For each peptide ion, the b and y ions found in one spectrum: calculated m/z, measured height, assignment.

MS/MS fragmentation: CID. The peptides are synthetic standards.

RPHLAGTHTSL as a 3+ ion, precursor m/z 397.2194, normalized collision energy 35
132.1019 1 y1
196.1137 2 b3^2
219.1339 5 y2
229.1239 1 y4^2
252.6557 14 b4^2
254.1611 85 b2
279.6477 1 y5^2
288.1743 12 b5^2
308.1585 2 y6^2
320.1816 9 y3
343.6770 4 y7^2
367.2088 1 b7^2
391.2201 100 b3
435.7383 10 b8^2
457.2405 1 y4
468.7485 82 y9^2
486.2621 11 b9^2
504.3041 5 b4
529.7781 4 b10^2
558.2882 1 y5
575.3412 1 b5
615.3097 10 y6
632.3627 1 b6
686.3468 13 y7
733.4104 1 b7
799.4308 1 y8

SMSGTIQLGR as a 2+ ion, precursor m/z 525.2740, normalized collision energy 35
175.1190 7 y1
219.0798 20 b2
232.1404 13 y2
293.6872 2 y5^2
306.1118 8 b3
344.2110 4 y6^2
345.2245 23 y3
363.1333 2 b4
416.2378 42 y8^2
464.1810 10 b5
473.2831 40 y4
481.7580 11 y9^2
577.2650 10 b6
586.3671 30 y5
687.4148 17 y6
705.3236 11 b7
744.4363 24 y7
818.4077 11 b8
831.4683 100 y8
875.4291 6 b9
962.5088 1 y9

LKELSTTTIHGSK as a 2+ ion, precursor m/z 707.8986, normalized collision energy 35
234.1448 5 y2
242.1863 14 b2
291.1663 11 y3
321.6821 3 y6^2
371.2289 27 b3
372.2060 3 y7^2
387.2238 1 b7^2
428.2252 25 y4
466.2458 6 y9^2
484.3130 29 b4
494.2897 6 b9^2
541.3093 15 y5
571.3450 21 b5
587.3091 27 y11^2
591.3299 14 b11^2
642.3569 28 y6
651.3566 32 y12^2
672.3926 46 b6
743.4046 29 y7
773.4404 6 b7
844.4523 36 y8
874.4880 8 b8
931.4843 100 y9
987.5721 25 b9
1044.5684 55 y10
1124.6310 21 b10
1173.6110 88 y11
1268.6844 11 b12

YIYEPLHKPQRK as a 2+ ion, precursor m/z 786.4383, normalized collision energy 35
277.1547 12 b2
303.2139 3 y2
397.2432 5 y6^2
431.2725 2 y3
440.2180 12 b3
453.7852 1 y7^2
502.3116 43 y8^2
528.3253 89 y4
566.8329 4 y9^2
569.2606 12 b4
571.3057 1 b9^2
635.3350 1 b10^2
648.3646 54 y10^2
656.4202 40 y5
666.3134 5 b5
704.9066 11 y11^2
713.3855 33 b11^2
779.3974 5 b6
793.4791 14 y6
906.5632 3 y7
916.4564 30 b7
1003.6160 100 y8
1044.5513 55 b8
1132.6586 9 y9
1141.6040 1 b9
1269.6626 2 b10
1295.7219 15 y10
1408.8059 1 y11
1425.7638 1 b11

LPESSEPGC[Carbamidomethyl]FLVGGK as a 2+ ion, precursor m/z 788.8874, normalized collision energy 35
261.1557 4 y3
340.1867 4 b3
360.2242 4 y4
390.7073 1 y7^2
427.2187 2 b4
467.7444 3 y9^2
473.3082 4 y5
514.2507 2 b5
619.2977 1 y12^2
620.3766 3 y6
643.2933 26 b6
683.8190 1 y13^2
732.3454 28 y14^2
740.3461 2 b7
780.4073 7 y7
797.3676 1 b8
837.4287 4 y8
934.4815 100 y9
957.3982 2 b9
1063.5240 13 y10
1104.4667 3 b10
1150.5562 11 y11
1217.5507 4 b11
1237.5881 15 y12
1316.6191 9 b12
1366.6307 8 y13
1373.6406 1 b13
1430.6620 1 b14
1463.6835 1 y14

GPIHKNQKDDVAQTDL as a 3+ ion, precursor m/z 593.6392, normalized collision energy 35
203.1159 1 b4^2
247.1288 7 y2
267.1634 1 b5^2
268.1656 1 b3
324.1848 1 b6^2
348.1765 6 y3
388.2141 1 b7^2
405.2245 1 b4
452.2616 2 b8^2
476.2351 3 y4
509.7751 4 b9^2
533.3195 2 b5
547.2722 3 y5
567.2885 8 b10^2
616.8228 19 b11^2
623.7991 1 y11^2
646.3406 1 y6
647.3624 1 b6
652.3413 13 b12^2
687.8466 2 y12^2
716.3706 75 b13^2
756.3761 6 y13^2
761.3676 1 y7
766.8944 62 b14^2
775.4210 1 b7
812.9181 2 y14^2
824.4079 100 b15^2
876.3945 1 y8
903.5159 1 b8
1004.4895 1 y9
1018.5428 1 b9
1133.5698 1 b10
1232.6382 1 b11
1246.5909 1 y11
1303.6753 1 b12

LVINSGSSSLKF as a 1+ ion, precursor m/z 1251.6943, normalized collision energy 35
407.2653 3 y3
440.2867 5 b4
494.2973 5 y4
527.3188 7 b5
581.3293 26 y5
584.3402 5 b6
668.3614 17 y6
671.3723 8 b7
725.3828 29 y7
758.4043 5 b8
812.4149 58 y8
845.4363 24 b9
926.4578 65 y9
958.5204 47 b10
1039.5419 100 y10
1086.6154 39 b11
1138.6102 7 y11

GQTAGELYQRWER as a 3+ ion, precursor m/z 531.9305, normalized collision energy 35
175.1190 3 y1
186.0873 10 b2
287.1350 5 b3
304.1616 1 y2
358.1721 5 b4
387.7039 1 y5^2
415.1936 2 b5
469.2356 8 y6^2
490.2408 3 y3
525.7776 69 y7^2
544.2361 1 b6
590.2989 4 y8^2
618.8096 34 y9^2
646.3420 1 y4
654.3282 41 y10^2
657.3203 1 b7
704.8521 100 y11^2
710.3362 4 b12^2
774.4006 1 y5
820.3835 3 b8
937.4639 1 y6
1104.5432 1 b10

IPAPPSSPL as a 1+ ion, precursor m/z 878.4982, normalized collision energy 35
282.1812 3 b3
316.1867 1 y3
379.2340 1 b4
403.2187 1 y4
476.2867 1 b5
500.2715 3 y5
563.3188 3 b6
597.3243 100 y6
650.3508 28 b7
668.3614 9 y7
747.4036 2 b8
765.4141 8 y8